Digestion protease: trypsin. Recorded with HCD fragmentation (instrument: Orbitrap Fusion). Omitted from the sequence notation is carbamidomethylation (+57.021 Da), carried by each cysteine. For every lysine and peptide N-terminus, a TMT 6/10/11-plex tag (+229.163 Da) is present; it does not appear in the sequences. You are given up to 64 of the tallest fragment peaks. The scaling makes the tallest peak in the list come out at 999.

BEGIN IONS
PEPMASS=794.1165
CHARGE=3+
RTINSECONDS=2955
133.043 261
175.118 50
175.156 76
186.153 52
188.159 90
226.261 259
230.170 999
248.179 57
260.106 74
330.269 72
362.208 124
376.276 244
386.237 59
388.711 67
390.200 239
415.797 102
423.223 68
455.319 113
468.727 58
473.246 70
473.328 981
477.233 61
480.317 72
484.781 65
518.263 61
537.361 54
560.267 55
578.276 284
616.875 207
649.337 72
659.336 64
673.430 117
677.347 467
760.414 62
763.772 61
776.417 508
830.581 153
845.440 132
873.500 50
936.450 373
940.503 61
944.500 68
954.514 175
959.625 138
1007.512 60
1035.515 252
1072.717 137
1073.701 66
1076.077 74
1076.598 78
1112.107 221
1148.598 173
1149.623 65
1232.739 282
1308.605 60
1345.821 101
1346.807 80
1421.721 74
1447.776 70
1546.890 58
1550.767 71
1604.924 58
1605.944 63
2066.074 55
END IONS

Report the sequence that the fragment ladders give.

Precursor record: m/z 794.1165 | charge 3+ | neutral mass 2379.328 Da.

y-ion ladder, read starting at the C-terminus, from H2O plus a proton (19.018):
y1 376.276: +357.258 = K(+229.16)
y2 473.328: +97.052 = P
y3 830.581: +357.253 = K(+229.16)
y4 959.625: +129.044 = E
y5 1072.717: +113.092 = L/I
y6 1232.739: +160.022 = C(+57.02)
y7 1345.821: +113.082 = L/I
y9 1604.924: +259.103 = a gap that fits C(+57.02) + V, or M + Q (order open)
MH+ exceeds the last y ion by 775.41, corresponding to an unread stretch

b ladder from the N-terminus, baseline proton = 1.007:
b1 390.200: +389.193 = C(+57.02) with the terminal +229.16
b2 477.233: +87.033 = S
b3 578.276: +101.043 = T
b4 677.347: +99.071 = V
b5 776.417: +99.070 = V
b6 936.450: +160.033 = C(+57.02)
b7 1035.515: +99.065 = V
b8 1148.598: +113.083 = L/I
b10 1421.721: +273.123 = a gap that fits C(+57.02) + L/I, or S + W (order open)
b11 1550.767: +129.046 = E
Final b -> MH+ less water: 811.56 = an unread stretch

The peptide comes out as CSTVVCVICLEKPK, calculated mass 2379.330 Da. The mass differences alone cannot distinguish L from I.

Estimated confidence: almost certain
Peak labels: 376.276 is y1, 473.328 is y2, 830.581 is y3, 415.797 is y3^2, 959.625 is y4, 480.317 is y4^2, 1072.717 is y5, 1232.739 is y6, 616.875 is y6^2, 1345.821 is y7, 1604.924 is y9, 390.200 is b1, 477.233 is b2, 578.276 is b3, 677.347 is b4, 776.417 is b5, 936.450 is b6, 1035.515 is b7, 1148.598 is b8, 1421.721 is b10, 1550.767 is b11, 954.514 is b12^2, 455.319 is y2-H2O, 560.267 is b3-H2O, 659.336 is b4-H2O, 362.208 is a1, 260.106 is int VC, 133.043 is C(cam) immonium, 230.170 is tag ion